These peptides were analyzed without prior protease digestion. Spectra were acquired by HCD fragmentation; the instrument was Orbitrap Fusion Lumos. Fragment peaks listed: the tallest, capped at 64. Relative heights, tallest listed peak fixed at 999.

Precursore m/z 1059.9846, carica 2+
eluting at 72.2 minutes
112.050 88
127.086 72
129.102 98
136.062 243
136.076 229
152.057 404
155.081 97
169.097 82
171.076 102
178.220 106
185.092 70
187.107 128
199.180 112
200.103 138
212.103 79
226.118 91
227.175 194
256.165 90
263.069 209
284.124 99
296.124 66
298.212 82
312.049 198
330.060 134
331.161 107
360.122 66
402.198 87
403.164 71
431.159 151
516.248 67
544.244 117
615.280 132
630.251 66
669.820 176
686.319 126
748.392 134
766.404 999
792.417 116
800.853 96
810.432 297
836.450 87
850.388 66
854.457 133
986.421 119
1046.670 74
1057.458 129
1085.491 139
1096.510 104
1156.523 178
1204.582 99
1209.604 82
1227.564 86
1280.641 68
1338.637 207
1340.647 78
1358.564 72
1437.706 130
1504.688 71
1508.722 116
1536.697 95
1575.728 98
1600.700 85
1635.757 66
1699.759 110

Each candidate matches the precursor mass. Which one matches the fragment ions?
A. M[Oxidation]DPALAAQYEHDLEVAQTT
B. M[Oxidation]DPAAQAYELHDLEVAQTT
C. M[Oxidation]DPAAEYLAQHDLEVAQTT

Chosen: A (M[Oxidation]DPALAAQYEHDLEVAQTT). The number of matched b and y ions is 13 for A, 9 for B and 8 for C.

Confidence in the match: 0.99
Assignments: 136.076 -> Imm-Y, 256.165 -> int. ALA, 263.069 -> b2, 284.124 -> int. DPA, 296.124 -> b3-CH4SO, 331.161 -> y3-H2O, 360.122 -> b3, 402.198 -> y4-H2O, 403.164 -> a4, 431.159 -> b4, 516.248 -> a5, 544.244 -> b5, 615.280 -> b6, 686.319 -> b7, 800.853 -> b14²⁺, 850.388 -> b15²⁺, 1358.564 -> b12, 1504.688 -> y13, 1536.697 -> b14-CH4SO, 1575.728 -> y14, 1600.700 -> b14, 1635.757 -> b15-CH4SO, 1699.759 -> b15